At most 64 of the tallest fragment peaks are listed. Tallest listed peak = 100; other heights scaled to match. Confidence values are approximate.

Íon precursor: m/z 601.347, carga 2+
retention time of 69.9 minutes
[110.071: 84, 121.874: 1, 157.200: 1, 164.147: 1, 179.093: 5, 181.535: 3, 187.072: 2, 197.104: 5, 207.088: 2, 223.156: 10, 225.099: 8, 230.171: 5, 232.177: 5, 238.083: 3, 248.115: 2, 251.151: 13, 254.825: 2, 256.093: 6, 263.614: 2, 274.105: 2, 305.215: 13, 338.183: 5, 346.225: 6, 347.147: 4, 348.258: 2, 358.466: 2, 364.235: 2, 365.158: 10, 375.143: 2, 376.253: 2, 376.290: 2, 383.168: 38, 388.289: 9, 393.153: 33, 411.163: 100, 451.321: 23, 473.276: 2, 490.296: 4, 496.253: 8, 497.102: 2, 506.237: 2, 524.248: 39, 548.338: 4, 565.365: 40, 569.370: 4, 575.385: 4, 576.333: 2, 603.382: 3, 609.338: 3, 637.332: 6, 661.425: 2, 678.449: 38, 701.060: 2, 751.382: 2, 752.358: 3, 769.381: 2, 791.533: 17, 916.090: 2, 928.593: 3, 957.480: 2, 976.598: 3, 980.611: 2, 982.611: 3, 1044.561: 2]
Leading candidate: [Acetyl]-GSSHLLNK[TMTpro]
Confidence: confident
Other possibilities: none
PTMs: acetylation on the N-terminus and a TMTpro tag on K8 | Elemental formula: C46[13C]7H89N13[15N]2O16 | Theoretical neutral mass: 1200.6787 Da | Explained intensity: 82% | Bonds covered: 6 of 7 | Protein: C-terminal-binding protein 1 (Ctbp1, O88712) | Protein positions: 2-9 | Protein's organism: Mus musculus | Measured neutral mass: 1200.679 Da
Assigned peaks:
imm(H)	110.071
b2	187.072
int(SH-28)	197.104
int(SH-18)	207.088
int(HL-28)	223.156
int(SH)	225.099
int(HL)	251.151
b3-18	256.093
b3	274.105
cleaved tag	305.215
int(SHL)	338.183
int(HLL)	364.235
a4	383.168
b4-18	393.153
b4	411.163
y1	451.321
a5	496.253
b5-18	506.237
b5	524.248
y2-17	548.338
y2	565.365
a6	609.338
b6	637.332
y3-17	661.425
y3	678.449
b7	751.382
y4	791.533
y5	928.593

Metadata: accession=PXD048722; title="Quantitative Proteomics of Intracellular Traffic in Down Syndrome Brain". Derived from Mus musculus. The sample: strain: Ts65Dn x B6C3F1 offspring; material: cerebral cortex synaptic fraction; extract: Triton-insoluble synaptic fraction. Proteins were proteolysed with trypsin. The mass spectrometer used for acquisition was Orbitrap Fusion.